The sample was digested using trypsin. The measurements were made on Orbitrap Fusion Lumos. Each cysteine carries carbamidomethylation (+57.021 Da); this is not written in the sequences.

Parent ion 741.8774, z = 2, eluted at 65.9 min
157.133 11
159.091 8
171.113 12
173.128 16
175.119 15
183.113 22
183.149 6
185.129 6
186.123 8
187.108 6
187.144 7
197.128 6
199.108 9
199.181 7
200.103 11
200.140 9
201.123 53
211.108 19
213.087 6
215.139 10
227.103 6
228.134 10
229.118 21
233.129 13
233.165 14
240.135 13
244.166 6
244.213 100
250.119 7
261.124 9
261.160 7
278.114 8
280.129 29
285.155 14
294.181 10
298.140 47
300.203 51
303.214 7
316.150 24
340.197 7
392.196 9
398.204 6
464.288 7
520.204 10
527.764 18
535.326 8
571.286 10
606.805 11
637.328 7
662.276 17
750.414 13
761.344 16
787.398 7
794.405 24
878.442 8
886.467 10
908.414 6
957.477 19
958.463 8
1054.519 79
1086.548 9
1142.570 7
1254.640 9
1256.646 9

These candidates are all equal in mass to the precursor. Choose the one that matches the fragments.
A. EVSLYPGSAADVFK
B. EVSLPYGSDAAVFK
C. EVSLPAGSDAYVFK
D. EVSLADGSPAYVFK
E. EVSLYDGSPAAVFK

Candidate B. The number of matched b and y ions is 7 for A, 10 for B, 7 for C, 6 for D and 8 for E.

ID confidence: 99%
Assignments: a2 (201.123), b2-H2O (211.108), b2 (229.118), y2 (294.181), b3-H2O (298.140), b3 (316.150), y4 (464.288), int. PYGSD (520.204), y10++ (527.764), y5 (535.326), y8 (794.405), y9 (957.477), y10 (1054.519), y12 (1254.640)